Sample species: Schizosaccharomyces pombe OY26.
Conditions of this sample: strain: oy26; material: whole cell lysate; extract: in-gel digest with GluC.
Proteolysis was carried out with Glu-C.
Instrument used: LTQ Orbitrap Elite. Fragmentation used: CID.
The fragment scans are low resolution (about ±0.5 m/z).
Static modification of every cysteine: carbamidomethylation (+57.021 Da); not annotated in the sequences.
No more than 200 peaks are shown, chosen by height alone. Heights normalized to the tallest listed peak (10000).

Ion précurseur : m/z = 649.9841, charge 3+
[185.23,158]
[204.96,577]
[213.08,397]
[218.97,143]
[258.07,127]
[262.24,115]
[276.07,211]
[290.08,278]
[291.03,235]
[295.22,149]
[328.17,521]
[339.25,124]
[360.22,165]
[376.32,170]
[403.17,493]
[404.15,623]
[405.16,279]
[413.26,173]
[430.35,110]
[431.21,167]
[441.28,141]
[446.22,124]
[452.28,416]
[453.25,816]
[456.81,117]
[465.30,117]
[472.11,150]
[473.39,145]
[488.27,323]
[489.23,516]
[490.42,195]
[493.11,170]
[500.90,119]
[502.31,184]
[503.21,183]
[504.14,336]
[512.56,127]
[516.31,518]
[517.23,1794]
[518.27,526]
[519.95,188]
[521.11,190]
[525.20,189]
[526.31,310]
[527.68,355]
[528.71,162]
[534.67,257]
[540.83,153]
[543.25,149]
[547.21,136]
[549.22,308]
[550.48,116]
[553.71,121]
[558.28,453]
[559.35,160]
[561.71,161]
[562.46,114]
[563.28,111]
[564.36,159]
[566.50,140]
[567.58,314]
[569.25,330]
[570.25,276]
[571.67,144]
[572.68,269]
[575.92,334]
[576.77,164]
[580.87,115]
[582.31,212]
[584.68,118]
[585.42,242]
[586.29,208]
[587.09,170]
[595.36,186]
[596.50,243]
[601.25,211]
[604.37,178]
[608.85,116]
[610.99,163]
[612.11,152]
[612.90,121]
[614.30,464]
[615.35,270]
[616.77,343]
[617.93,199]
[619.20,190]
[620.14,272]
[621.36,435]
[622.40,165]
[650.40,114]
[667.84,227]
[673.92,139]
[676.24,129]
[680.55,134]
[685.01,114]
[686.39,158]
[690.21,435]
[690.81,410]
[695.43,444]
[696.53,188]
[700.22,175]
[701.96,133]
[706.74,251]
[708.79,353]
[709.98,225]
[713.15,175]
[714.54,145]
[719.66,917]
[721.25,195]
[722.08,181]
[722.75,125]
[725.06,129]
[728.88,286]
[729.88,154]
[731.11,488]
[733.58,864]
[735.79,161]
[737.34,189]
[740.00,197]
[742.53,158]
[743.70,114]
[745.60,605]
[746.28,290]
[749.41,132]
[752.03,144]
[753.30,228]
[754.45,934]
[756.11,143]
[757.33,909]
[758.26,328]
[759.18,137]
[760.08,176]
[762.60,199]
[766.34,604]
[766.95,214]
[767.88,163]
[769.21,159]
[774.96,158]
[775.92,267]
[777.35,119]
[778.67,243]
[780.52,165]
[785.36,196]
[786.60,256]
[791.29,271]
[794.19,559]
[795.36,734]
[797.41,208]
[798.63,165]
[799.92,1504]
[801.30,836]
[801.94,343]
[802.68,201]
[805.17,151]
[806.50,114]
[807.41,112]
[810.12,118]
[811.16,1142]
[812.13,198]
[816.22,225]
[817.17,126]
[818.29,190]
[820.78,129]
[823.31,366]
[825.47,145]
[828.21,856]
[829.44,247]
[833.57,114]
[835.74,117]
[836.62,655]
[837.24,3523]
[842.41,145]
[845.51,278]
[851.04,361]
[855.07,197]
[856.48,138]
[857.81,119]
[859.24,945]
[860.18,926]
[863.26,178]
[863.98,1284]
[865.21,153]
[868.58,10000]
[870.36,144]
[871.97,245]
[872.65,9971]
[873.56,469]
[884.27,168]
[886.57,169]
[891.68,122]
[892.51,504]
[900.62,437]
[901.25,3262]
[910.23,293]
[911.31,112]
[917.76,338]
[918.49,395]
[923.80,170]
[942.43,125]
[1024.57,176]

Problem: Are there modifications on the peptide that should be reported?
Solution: None.

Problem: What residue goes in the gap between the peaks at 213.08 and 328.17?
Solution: The gap is 115.09, which matches aspartate (D), residue mass 115.03.

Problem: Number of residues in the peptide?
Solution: Residue count: 17.

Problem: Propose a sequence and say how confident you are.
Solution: LVDLQKNLNSRCCAAGE
P(correct): 99%
Runners-up: none

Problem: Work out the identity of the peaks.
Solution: y3+ at 276.07, y7+ at 823.31, y13++ at 754.45, y14++ at 811.16, y15++ at 868.58, b2+ at 213.08, b3+ at 328.17, b13++ at 801.30, b14++ at 837.24, b15++ at 872.65, b16++ at 901.25, b14-H2O++ at 828.21